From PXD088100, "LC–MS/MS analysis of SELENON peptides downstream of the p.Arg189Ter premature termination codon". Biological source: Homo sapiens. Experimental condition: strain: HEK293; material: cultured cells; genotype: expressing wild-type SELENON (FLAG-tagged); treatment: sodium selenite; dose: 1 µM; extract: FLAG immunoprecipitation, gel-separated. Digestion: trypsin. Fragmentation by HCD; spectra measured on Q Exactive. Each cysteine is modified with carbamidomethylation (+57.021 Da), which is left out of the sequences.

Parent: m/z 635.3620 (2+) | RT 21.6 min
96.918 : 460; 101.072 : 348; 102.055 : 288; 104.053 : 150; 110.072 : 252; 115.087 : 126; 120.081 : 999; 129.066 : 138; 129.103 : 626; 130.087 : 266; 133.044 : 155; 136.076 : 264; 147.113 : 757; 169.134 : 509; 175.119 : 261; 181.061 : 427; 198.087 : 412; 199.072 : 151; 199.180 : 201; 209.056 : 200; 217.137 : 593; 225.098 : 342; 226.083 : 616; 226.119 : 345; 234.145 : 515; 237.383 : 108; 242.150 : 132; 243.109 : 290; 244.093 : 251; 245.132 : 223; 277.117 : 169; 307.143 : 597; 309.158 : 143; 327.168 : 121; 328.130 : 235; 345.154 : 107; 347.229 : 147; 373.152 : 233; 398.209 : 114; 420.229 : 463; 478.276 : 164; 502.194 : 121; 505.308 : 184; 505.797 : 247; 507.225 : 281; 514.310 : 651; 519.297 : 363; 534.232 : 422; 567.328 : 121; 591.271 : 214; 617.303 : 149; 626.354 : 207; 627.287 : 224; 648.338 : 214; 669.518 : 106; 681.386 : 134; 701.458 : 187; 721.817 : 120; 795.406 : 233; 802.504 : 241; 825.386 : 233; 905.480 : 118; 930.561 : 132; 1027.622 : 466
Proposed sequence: QNPQTLQLISK
Probability correct: 0.99
Also possible: n/a
Mods: none | Precursor mass error: +0.5 ppm | Intensity explained: 36% | Species: Homo sapiens | Stretches of unproven order: Q1-N2, L6-L8
Assigned peaks: 101.07 = a1, 129.10 = y1-H2O, 130.09 = y1-NH3, 147.11 = y1, 225.10 = b2-H2O, 226.08 = b2-NH3, 234.15 = y2, 243.11 = b2, 309.16 = internal-PQT-H2O, 327.17 = internal-PQT, 347.23 = y3, 505.31 = y9-H2O^2+, 505.80 = y9-NH3^2+, 514.31 = y9^2+, 626.35 = precursor-H2O^2+, 701.46 = y6, 802.50 = y7, 905.48 = b8-H2O, 930.56 = y8, 1027.62 = y9